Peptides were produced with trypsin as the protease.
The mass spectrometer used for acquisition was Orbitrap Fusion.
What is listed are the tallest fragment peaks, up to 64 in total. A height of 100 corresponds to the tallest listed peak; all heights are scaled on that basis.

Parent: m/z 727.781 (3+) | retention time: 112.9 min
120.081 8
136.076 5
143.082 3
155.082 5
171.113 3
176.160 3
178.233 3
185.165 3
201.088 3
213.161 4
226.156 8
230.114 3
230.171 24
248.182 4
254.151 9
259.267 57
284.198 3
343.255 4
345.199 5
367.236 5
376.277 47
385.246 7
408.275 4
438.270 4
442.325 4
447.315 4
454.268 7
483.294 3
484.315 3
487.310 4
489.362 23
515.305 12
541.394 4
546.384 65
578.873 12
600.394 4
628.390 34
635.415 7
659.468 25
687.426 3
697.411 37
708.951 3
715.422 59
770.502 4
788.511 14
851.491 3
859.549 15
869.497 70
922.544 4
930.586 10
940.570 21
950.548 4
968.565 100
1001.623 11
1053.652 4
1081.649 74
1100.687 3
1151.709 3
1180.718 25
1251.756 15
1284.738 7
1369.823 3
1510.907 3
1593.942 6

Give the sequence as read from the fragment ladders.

Charge 3+ and m/z 727.781 put the neutral mass of the precursor at 2180.321 Da.

y series (read from the C-terminus; start 19.018, water plus a proton):
y1 376.277: +357.259 = K(+229.16)
y2 489.362: +113.085 = L/I
y3 546.384: +57.022 = G
y4 659.468: +113.084 = L/I
y5 788.511: +129.043 = E
y6 859.549: +71.038 = A
y7 930.586: +71.037 = A
y8 1001.623: +71.037 = A
y9 1100.687: +99.064 = V
End of the y ladder to MH+: 1080.64 = an unread stretch

Reading the b ions from the N-terminus, with a proton (1.007) as the start:
b1 345.199: +344.192 = D with the terminal +229.16
b3 515.305: +170.106 = possibly A + V, or G + L/I
b4 628.390: +113.085 = L/I
b5 715.422: +87.032 = S
b7 869.497: +154.075 = possibly G + P
b8 968.565: +99.068 = V
b9 1081.649: +113.084 = L/I
b10 1180.718: +99.069 = V
b11 1251.756: +71.038 = A

Partial sequence: [TMT6plex]-D<170.106>LS<154.075>VLVAAAELGLK[TMT6plex]. I and L are not distinguished.

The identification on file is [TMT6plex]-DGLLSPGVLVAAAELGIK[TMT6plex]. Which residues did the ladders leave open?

The gap of 170.106 is GL, calculated 170.106.
The gap of 154.075 is PG, calculated 154.074.
Its calculated mass is 2180.319 Da, and the precursor gives 2180.321.

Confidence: 0.99
Matched peaks:
y(1) 376.277
y(2) 489.362
y(3) 546.384
y(4) 659.468
y(5) 788.511
y(6) 859.549
y(7) 930.586
y(8) 1001.623
y(9) 1100.687
b(1) 345.199
b(3) 515.305
b(4) 628.390
b(5) 715.422
b(7) 869.497
b(8) 968.565
b(9) 1081.649
b(10) 1180.718
b(11) 1251.756
y(5)-H2O 770.502
b(5)-H2O 697.411
b(7)-H2O 851.491
b(8)-H2O 950.548
a(3) 487.310
a(4) 600.394
a(5) 687.426
a(8) 940.570
a(9) 1053.652
internal-AA 143.082
internal-PG 155.082
internal-GL 171.113
internal-VL-CO 185.165
internal-AE 201.088
internal-VL 213.161
internal-PGV 254.151
internal-GLL 284.198
internal-PGVL 367.236
tag ion 230.171